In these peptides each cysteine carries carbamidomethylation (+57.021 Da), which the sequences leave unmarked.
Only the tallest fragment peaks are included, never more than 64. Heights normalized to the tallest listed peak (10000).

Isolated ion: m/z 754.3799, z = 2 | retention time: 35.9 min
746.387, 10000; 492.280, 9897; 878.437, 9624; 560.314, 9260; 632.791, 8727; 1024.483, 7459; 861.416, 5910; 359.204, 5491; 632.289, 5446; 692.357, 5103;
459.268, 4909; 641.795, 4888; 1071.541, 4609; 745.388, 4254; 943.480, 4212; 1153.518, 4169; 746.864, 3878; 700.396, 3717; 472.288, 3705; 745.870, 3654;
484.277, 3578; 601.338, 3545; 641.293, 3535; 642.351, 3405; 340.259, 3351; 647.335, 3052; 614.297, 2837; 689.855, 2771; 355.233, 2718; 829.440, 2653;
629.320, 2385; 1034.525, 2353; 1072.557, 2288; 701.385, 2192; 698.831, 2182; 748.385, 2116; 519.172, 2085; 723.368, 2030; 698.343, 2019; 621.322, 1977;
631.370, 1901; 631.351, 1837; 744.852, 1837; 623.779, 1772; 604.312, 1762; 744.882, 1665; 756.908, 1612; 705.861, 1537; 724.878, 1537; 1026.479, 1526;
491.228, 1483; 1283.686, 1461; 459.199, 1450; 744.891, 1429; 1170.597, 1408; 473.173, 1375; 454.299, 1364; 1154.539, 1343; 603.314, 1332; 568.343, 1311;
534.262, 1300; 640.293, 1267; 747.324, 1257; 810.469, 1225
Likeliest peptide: LLQEYDWTGNIR (very strong)
Modified residues: none
Elemental formula: C68H102N18O21
Error: -1.0 ppm
Bond coverage: 7 of 11
Measured neutral mass: 1506.745 Da
Peak assignments: y4+ (459.27), y5+ (560.31), y6+ (746.39), y7+ (861.42), y8+ (1024.48), y9+ (1153.52), y10++ (641.29), b3+ (355.23), b4+ (484.28), b5+ (647.34), y10-H2O++ (632.29), y10-NH3++ (632.79), b5-H2O+ (629.32), prec-H2O++ (745.39), prec-NH3++ (745.87), WTGN internal (459.20), y10++ 13C (641.80)
Likely also present: LGGTM[Oxidation]GVWAEPFTK (2+), giving y4+ (492.28), y5+ (621.32), y6+ (692.36), y7+ (878.44), y9+ (1034.53)

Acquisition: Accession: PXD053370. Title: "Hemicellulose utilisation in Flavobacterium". Sample from Flavobacterium sp. F52. Protease for the digest: trypsin. Run on Orbitrap Fusion.